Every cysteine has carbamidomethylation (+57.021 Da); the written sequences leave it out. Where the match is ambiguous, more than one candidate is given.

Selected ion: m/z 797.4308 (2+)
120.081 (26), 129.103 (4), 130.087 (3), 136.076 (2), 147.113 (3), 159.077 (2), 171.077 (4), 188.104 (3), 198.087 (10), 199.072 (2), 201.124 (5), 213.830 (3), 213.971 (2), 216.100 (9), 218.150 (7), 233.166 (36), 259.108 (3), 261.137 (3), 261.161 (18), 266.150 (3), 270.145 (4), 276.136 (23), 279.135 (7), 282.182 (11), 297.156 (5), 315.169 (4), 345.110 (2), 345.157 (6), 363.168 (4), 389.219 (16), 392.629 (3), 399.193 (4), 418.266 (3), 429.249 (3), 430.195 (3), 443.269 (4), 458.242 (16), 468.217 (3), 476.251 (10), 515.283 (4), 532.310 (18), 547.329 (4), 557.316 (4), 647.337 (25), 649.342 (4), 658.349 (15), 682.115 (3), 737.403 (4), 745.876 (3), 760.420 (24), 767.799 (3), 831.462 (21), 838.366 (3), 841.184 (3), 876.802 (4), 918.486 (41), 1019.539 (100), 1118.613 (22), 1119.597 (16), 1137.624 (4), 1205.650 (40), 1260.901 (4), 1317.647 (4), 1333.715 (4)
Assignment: LFQSVTSALDNSLAK 99%
Modified residues: none
Molecular formula: C70H116N18O24
Bonds covered: 12 of 14
From protein: 2-oxoisovalerate dehydrogenase subunit beta, mitochondrial (BCKDHB, P21953)
Residues: 73-87
Species: Homo sapiens
Measured neutral mass: 1592.847 Da
Order taken from the database: L1-F2, S12-L13
Fragment assignments: 120.081 [immonium F], 129.103 [y1-H2O], 130.087 [y1-NH3], 147.113 [y1], 159.077 [int. SA], 188.104 [int. QS-CO], 198.087 [int. QS-H2O], 201.124 [y2-NH3], 216.100 [int. QS], 218.150 [y2], 233.166 [a2], 261.161 [b2], 276.136 [int. FQ], 297.156 [int. QSV-H2O], 315.169 [int. QSV], 345.157 [int. FQS-H2O], 363.168 [int. FQS], 389.219 [b3], 418.266 [y4], 430.195 [int. LDNS], 458.242 [b4-H2O], 476.251 [b4], 515.283 [y5-NH3], 532.310 [y5], 557.316 [b5-H2O], 647.337 [y6], 658.349 [b6-H2O], 760.420 [y7], 831.462 [y8], 918.486 [y9], 1019.539 [y10], 1118.613 [y11], 1205.650 [y12]

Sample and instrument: Source species: Homo sapiens. Fragmentation mode: HCD.